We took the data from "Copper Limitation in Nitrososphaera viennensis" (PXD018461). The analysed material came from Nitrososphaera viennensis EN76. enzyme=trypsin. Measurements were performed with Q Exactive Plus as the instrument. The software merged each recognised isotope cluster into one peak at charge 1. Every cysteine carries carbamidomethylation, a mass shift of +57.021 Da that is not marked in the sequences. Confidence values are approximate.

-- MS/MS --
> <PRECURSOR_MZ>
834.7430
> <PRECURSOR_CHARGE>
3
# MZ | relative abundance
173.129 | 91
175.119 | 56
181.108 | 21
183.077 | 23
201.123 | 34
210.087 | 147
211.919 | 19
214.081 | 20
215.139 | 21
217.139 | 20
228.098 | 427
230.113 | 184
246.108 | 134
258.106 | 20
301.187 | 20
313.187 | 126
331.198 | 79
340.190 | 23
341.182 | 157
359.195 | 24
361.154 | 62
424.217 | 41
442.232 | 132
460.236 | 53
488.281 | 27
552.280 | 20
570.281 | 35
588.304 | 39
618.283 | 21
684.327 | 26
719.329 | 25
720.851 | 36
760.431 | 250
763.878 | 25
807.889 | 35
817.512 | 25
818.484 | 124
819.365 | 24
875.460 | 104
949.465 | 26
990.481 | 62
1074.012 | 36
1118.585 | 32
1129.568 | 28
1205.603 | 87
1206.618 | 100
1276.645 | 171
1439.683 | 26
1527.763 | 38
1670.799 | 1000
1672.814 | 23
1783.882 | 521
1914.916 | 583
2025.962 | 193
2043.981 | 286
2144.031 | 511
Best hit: ASSLTQMIGSSYASKDDSGKEIAR [0.99]
Mods: none; Elemental formula: C103H172N30O40S; Precursor error: +0.2 ppm; Matched intensity: 80%; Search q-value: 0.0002; Source protein: Putative CRISPR-associated protein Cas7 (cas7-2, A0A060HTS9); Species: Nitrososphaera viennensis; Neutral mass: 2501.207 Da; Residues whose order the peaks leave open: A1-S3, G9-S10, S11-Y12, S18-K20, E21-A23
Peak assignments:
ion	m/z
y1	175.12
y4	488.28
y7	760.43
y8	875.46
y9	990.48
y10	1118.59
y11	1205.60
y12	1276.65
y14++	763.88
y16	1670.80
y17	1783.88
y18	1914.92
y20	2144.03
b3	246.11
b4	359.20
b5	460.24
b6	588.30
b7	719.33
y18-NH3++	949.47
y19-NH3	2025.96
b3-H2O	228.10
b4-H2O	341.18
b5-H2O	442.23
b6-H2O	570.28
a4	331.20
SL-CO internal	173.13
SL internal	201.12
LT internal	215.14
TQ internal	230.11
TQM internal	361.15